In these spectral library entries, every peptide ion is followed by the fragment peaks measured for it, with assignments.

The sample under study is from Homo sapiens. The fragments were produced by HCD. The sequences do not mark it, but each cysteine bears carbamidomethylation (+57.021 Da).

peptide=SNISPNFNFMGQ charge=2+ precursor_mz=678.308
(120.082 m/z, 28) (Imm-F)
(130.051 m/z, 35) (y1-NH3)
(147.077 m/z, 50) (y1)
(159.114 m/z, 25)
(170.046 m/z, 31)
(173.129 m/z, 22) (internal IS-CO)
(185.057 m/z, 9) (b2-NH3)
(186.089 m/z, 8) (y2-H2O)
(187.072 m/z, 50) (y2-NH3)
(187.108 m/z, 16)
(201.125 m/z, 27) (internal IS)
(202.083 m/z, 100) (b2)
(204.099 m/z, 96) (y2)
(212.104 m/z, 21) (internal PN)
(262.120 m/z, 24) (internal NF)
(270.146 m/z, 28)
(288.156 m/z, 13)
(315.168 m/z, 30) (b3)
(335.140 m/z, 24) (y3)
(359.174 m/z, 15) (internal PNF)
(369.215 m/z, 10)
(384.190 m/z, 9) (b4-H2O)
(385.173 m/z, 19) (b4-NH3)
(393.161 m/z, 13) (internal NFM)
(402.199 m/z, 21) (b4)
(409.189 m/z, 10) (internal FNF)
(456.192 m/z, 8)
(473.217 m/z, 16) (internal PNFN)
(560.252 m/z, 9)
(596.256 m/z, 8) (y5)
(603.257 m/z, 9)
(620.282 m/z, 20) (internal PNFNF)
(707.316 m/z, 13)
(769.394 m/z, 16)
(905.514 m/z, 8)
(953.519 m/z, 13)
(954.404 m/z, 18)
(969.518 m/z, 15)
(1045.536 m/z, 10)
(1153.628 m/z, 9)
Estimated probability: 99%

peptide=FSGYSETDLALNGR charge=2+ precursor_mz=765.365
(120.081 m/z, 33) (Imm-F)
(136.076 m/z, 25) (Imm-Y)
(162.091 m/z, 6)
(175.119 m/z, 4) (y1)
(189.102 m/z, 2)
(193.097 m/z, 14) (internal GY-CO)
(207.113 m/z, 21) (a2)
(217.099 m/z, 9) (b2-H2O)
(221.092 m/z, 2) (internal GY)
(232.140 m/z, 10) (y2)
(235.108 m/z, 19) (b2)
(274.118 m/z, 34) (b3-H2O)
(280.130 m/z, 4)
(290.113 m/z, 4) (internal SGY-H2O)
(292.129 m/z, 17) (b3)
(308.124 m/z, 8) (internal SGY)
(329.155 m/z, 3) (y3-NH3)
(346.183 m/z, 21) (y3)
(353.150 m/z, 4)
(377.147 m/z, 4)
(395.158 m/z, 3) (internal SGYS)
(409.187 m/z, 2)
(427.198 m/z, 29)
(428.195 m/z, 3)
(459.267 m/z, 25) (y4)
(472.183 m/z, 2)
(524.208 m/z, 3) (b5-H2O)
(530.305 m/z, 35) (y5)
(643.288 m/z, 2)
(643.388 m/z, 38) (y6)
(758.417 m/z, 32) (y7)
(859.461 m/z, 61) (y8)
(970.501 m/z, 6) (y9-H2O)
(971.490 m/z, 2)
(988.505 m/z, 39) (y9)
(1057.519 m/z, 8) (y10-H2O)
(1075.536 m/z, 100) (y10)
(1238.601 m/z, 12) (y11)
(1295.622 m/z, 27) (y12)
(1382.659 m/z, 6) (y13)
Estimated probability: 99%

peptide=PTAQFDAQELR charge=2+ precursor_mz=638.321
(111.401 m/z, 3)
(115.745 m/z, 3)
(144.143 m/z, 3)
(171.113 m/z, 48) (a2)
(171.152 m/z, 5)
(175.119 m/z, 13) (y1)
(181.097 m/z, 35) (b2-H2O)
(199.108 m/z, 32) (b2)
(200.103 m/z, 5) (internal AQ)
(252.135 m/z, 26) (b3-H2O)
(270.146 m/z, 9) (b3)
(287.172 m/z, 9)
(288.204 m/z, 34) (y2)
(290.018 m/z, 5)
(417.246 m/z, 7) (y3)
(545.297 m/z, 7)
(616.342 m/z, 68) (y5)
(731.368 m/z, 49) (y6)
(857.337 m/z, 7)
(878.434 m/z, 69) (y7)
(988.509 m/z, 7)
(989.472 m/z, 21) (y8-NH3)
(1006.496 m/z, 43) (y8)
(1077.534 m/z, 100) (y9)
(1178.596 m/z, 45)
Estimated probability: 99%

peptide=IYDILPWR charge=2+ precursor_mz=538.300
(136.076 m/z, 64) (Imm-Y)
(136.085 m/z, 3)
(149.045 m/z, 18)
(150.045 m/z, 3)
(167.056 m/z, 10)
(175.119 m/z, 16) (y1)
(201.123 m/z, 3)
(221.084 m/z, 4)
(223.063 m/z, 8)
(225.043 m/z, 4)
(239.094 m/z, 8)
(249.160 m/z, 77) (a2)
(256.147 m/z, 3) (internal PW-CO)
(277.154 m/z, 14) (b2)
(279.097 m/z, 4) (internal YD)
(281.051 m/z, 21)
(283.050 m/z, 13)
(284.139 m/z, 4) (internal PW)
(299.062 m/z, 100)
(301.060 m/z, 85)
(344.977 m/z, 9)
(345.977 m/z, 9)
(346.975 m/z, 12)
(359.028 m/z, 7)
(360.028 m/z, 10)
(361.026 m/z, 8)
(392.181 m/z, 38) (b3)
(415.036 m/z, 9)
(416.038 m/z, 18)
(417.035 m/z, 32)
(418.032 m/z, 4)
(441.226 m/z, 24) (y3-NH3)
(458.251 m/z, 53) (y3)
(464.956 m/z, 17)
(477.268 m/z, 3)
(554.309 m/z, 3) (y4-NH3)
(571.337 m/z, 38) (y4)
(684.419 m/z, 50) (y5)
(799.446 m/z, 90) (y6)
(962.510 m/z, 19) (y7)
Estimated probability: 99%

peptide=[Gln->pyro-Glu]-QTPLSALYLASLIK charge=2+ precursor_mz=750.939
(110.072 m/z, 21)
(120.081 m/z, 85)
(129.102 m/z, 38) (y1-H2O)
(130.087 m/z, 37) (y1-NH3)
(133.086 m/z, 44)
(136.076 m/z, 30) (Imm-Y)
(147.113 m/z, 60) (y1)
(171.113 m/z, 17)
(183.149 m/z, 89) (internal PL-CO)
(185.165 m/z, 18)
(201.124 m/z, 23) (internal LS)
(211.044 m/z, 16)
(211.144 m/z, 27) (internal PL)
(215.176 m/z, 57)
(260.197 m/z, 27) (y2)
(270.182 m/z, 23)
(280.166 m/z, 48) (internal PLS-H2O)
(281.102 m/z, 24)
(292.130 m/z, 42) (b3-H2O)
(292.228 m/z, 17)
(298.178 m/z, 29) (internal PLS)
(310.140 m/z, 88) (b3)
(351.203 m/z, 18)
(395.228 m/z, 42) (a4)
(423.224 m/z, 58) (b4)
(460.313 m/z, 57) (y4)
(492.245 m/z, 50) (b5-H2O)
(510.255 m/z, 20) (b5)
(531.353 m/z, 33) (y5)
(563.284 m/z, 64) (b6-H2O)
(581.293 m/z, 19) (b6)
(644.436 m/z, 45) (y6)
(644.896 m/z, 30) (y12 2+)
(694.378 m/z, 27) (b7)
(807.496 m/z, 87) (y7)
(857.438 m/z, 24) (b8)
(920.583 m/z, 100) (y8)
(991.620 m/z, 55) (y9)
(1078.653 m/z, 91) (y10)
(1220.619 m/z, 16)
Estimated probability: 99%